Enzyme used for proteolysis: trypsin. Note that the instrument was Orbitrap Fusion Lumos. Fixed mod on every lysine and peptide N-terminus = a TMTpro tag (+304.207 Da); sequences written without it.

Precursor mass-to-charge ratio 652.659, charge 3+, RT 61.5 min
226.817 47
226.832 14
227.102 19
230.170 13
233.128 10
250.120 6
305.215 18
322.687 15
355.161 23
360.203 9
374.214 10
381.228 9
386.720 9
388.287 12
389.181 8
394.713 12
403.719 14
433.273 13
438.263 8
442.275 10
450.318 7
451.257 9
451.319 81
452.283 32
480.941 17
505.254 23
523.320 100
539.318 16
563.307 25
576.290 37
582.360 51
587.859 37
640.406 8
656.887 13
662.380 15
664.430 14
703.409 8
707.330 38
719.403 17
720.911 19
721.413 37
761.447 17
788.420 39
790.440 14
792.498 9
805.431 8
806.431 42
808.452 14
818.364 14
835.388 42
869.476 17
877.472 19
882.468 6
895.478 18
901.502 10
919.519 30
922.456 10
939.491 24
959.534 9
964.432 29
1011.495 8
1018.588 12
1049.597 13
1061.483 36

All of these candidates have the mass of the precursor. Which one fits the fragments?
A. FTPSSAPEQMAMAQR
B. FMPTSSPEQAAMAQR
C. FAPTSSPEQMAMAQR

Which one? C, FAPTSSPEQMAMAQR. Count the b and y ions that match: 9 for A, 4 for B and 12 for C.

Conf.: 99%
Peak annotations: y3 = 374.214; y4 = 505.254; y5 = 576.290; y6 = 707.330; y7 = 835.388; y8 = 964.432; y9 = 1061.483; b1 = 452.283; b2 = 523.320; b4 = 721.413; b5 = 808.452; b6 = 895.478; y7-NH3 = 818.364; b4-H2O = 703.409; b5-H2O = 790.440; b6-H2O = 877.472; internal PEQ = 355.161; whole tag = 305.215